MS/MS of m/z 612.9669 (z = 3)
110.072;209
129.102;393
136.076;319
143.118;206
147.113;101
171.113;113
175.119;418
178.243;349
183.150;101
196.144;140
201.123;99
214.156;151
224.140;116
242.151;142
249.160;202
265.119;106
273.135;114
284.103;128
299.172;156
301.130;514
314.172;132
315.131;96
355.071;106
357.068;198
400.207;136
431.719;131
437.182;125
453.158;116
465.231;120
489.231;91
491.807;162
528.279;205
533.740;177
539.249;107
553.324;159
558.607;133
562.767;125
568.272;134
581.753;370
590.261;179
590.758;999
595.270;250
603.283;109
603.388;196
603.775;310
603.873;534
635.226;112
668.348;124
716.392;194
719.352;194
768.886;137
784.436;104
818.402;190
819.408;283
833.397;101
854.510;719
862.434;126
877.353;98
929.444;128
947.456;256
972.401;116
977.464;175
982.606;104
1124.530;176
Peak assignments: imm(H) at 110.07 | imm(Y) at 136.08 | y1+ at 175.12 | internal-AVA at 242.15 | a2+ at 273.14 | b2+ at 301.13 | internal-VDV at 314.17 | y8++ at 431.72 | y9++ at 489.23 | y5+ at 553.32 | y10++ at 562.77 | y6+ at 668.35 | y13++ at 719.35 | y14++ at 768.89 | y8+ at 862.43 | y9+ at 977.46 | y10+ at 1124.53
Interpretation: YHVDVVFN(+0.98)GHDHAVAR
Confidence: 0.99
Modified residues: deamidation on N8
Molecular formula: C82H117N25O24
Calculated monoisotopic mass: 1835.8703 Da
Precursor mass error: +4.6 ppm
Cleavages seen: 8 of 15
Measured neutral mass: 1835.879 Da

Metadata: Biological source: Moorella thermoacetica ATCC 39073. Sample details: strain: ATCC 39073. Peptides were produced with trypsin as the protease. Instrument: Orbitrap Fusion Lumos; fragmentation: HCD.